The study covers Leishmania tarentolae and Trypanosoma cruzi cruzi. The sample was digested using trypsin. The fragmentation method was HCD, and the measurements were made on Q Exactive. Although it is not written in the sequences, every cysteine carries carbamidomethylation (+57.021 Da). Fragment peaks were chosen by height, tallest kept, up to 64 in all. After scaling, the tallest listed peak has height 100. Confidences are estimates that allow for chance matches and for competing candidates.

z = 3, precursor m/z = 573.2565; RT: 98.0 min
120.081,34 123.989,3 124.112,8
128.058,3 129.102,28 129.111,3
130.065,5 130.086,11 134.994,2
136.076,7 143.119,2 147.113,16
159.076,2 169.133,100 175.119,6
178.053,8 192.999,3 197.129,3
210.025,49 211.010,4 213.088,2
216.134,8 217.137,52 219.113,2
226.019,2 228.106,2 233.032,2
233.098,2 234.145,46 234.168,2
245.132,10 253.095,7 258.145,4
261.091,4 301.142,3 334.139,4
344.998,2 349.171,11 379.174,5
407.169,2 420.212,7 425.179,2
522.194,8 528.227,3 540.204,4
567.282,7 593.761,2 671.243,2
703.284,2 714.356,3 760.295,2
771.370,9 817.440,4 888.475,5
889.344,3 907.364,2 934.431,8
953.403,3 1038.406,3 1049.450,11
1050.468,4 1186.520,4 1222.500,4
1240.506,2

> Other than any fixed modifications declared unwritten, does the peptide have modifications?
The answer is no.

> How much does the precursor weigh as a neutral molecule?
1716.748 Da, from (m/z − 1.00728) × 3.

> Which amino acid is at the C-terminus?
K (lysine).

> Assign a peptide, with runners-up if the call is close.
#1 LMEGTHDYGFFADSK [confident, 99%]

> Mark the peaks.
217.137 -> a2 | 234.145 -> y2 | 120.081 -> F immonium | 129.102 -> y1-H2O | 147.113 -> y1 | 130.086 -> y1-NH3 | 349.171 -> y3 | 1049.450 -> y9 | 245.132 -> b2 | 771.370 -> y7 | 934.431 -> y8 | 216.134 -> y2-H2O | 136.076 -> Y immonium | 420.212 -> y4 | 253.095 -> HD internal | 567.282 -> y5 | 261.091 -> ME internal | 334.139 -> FAD internal | 1186.520 -> y10 | 593.761 -> y10++ | 425.179 -> EGTH internal | 219.113 -> FA internal | 159.076 -> GT internal

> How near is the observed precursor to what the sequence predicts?
The theoretical m/z is 573.2557, which gives an error of +1.3 ppm.

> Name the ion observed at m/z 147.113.
Ion: y1. m/z: 147.113. Corresponds to the last residue (K), charge 1+.